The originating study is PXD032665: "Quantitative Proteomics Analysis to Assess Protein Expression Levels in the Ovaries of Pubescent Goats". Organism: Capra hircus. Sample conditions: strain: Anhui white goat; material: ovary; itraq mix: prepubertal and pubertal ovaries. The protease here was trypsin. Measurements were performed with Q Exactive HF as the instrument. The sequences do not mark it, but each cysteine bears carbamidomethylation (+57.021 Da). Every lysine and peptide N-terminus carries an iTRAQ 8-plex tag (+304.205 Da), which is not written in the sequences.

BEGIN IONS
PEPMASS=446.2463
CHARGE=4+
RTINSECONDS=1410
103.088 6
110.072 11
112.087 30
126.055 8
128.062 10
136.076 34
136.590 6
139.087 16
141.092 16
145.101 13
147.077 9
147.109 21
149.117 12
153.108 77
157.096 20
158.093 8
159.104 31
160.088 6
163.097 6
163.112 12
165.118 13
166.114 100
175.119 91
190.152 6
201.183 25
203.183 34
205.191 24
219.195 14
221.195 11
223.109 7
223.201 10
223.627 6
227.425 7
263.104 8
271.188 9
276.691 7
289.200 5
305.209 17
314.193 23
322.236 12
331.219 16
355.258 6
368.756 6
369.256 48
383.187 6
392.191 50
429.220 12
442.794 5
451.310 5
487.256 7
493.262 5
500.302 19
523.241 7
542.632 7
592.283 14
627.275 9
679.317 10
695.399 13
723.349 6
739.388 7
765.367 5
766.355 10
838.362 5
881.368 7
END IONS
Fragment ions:
m/z 175.119: y1
m/z 331.219: y2
m/z 166.114: y2(2+)
m/z 223.627: y3(2+)
m/z 392.191: y6(2+)
m/z 523.241: y8(2+)
m/z 369.256: b1(2+)
m/z 442.794: b2(2+)
m/z 500.302: b3(2+)
m/z 158.093: y1-NH3
m/z 314.193: y2-NH3
m/z 429.220: y3-NH3
m/z 592.283: y4-NH3
m/z 679.317: y5-NH3
m/z 765.367: y6-H2O
m/z 766.355: y6-NH3
m/z 383.187: y6-H2O(2+)
m/z 881.368: y7-NH3
m/z 263.104: int FD
m/z 112.087: imm(R-NH3)
m/z 136.076: imm(Y)
Proposed peptide: KFDSSYDRR
Reliability: 99%
PTMs: only the fixed ones
Elemental formula: C64[13C]14H124N22[15N]2O23
Calculated monoisotopic mass: 1780.9682 Da
Error: -6.8 ppm
Matched intensity: 48%
Backbone bonds with an ion: 6 of 8
Order not shown by the fragments: S4-Y6